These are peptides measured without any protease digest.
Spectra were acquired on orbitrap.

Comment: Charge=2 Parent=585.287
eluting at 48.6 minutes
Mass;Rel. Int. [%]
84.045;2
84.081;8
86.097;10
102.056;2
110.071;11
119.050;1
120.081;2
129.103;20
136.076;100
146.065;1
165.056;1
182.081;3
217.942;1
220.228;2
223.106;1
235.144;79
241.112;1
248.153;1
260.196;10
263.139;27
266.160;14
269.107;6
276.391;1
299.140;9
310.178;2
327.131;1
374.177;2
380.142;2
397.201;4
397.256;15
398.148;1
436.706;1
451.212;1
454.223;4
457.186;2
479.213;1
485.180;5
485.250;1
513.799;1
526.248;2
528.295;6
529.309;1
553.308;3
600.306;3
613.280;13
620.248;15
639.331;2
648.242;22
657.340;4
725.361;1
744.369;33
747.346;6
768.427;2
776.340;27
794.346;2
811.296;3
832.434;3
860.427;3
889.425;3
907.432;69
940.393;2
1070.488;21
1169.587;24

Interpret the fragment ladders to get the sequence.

The neutral mass calculated from the precursor m/z 585.287 and charge 2+ is 1168.559 Da.

The y ladder begins at 19.018 (water plus a proton) and is read from the C-terminus:
y2 260.196: +241.178 = a gap that fits K + L/I (order open)
y3 397.256: +137.060 = H
y4 528.295: +131.039 = M
y5 657.340: +129.045 = E
y6 744.369: +87.029 = S
y7 907.432: +163.063 = Y
y8 1070.488: +163.056 = Y
From: last y ion; to: whole peptide (MH+); difference: 99.08 = V

The steps fix VYYSEMH<gap 241.178>, where a mass stands for residues that they leave open.

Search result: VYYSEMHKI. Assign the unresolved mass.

241.178: KI, 241.179 by calculation
Whole peptide: calculated 1168.559 Da, measured 1168.559.

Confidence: high, 99%
Labelled peaks:
84.045,immonium E-H2O
84.081,immonium K-NH3
86.097,immonium L/I
102.056,immonium E
110.071,immonium H
136.076,immonium Y
235.144,a2
241.112,int(MH-CO)
260.196,y2
263.139,b2
266.160,int(HK)
269.107,int(MH)
299.140,int(YY-CO)
327.131,int(YY)
380.142,int(YSE)
397.201,int(MHK)
397.256,y3
398.148,int(EMH)
454.223,y7(2+)
485.180,int(SEMH)
528.295,y4
639.331,y5-H2O
657.340,y5
744.369,y6
889.425,y7-H2O
907.432,y7
1070.488,y8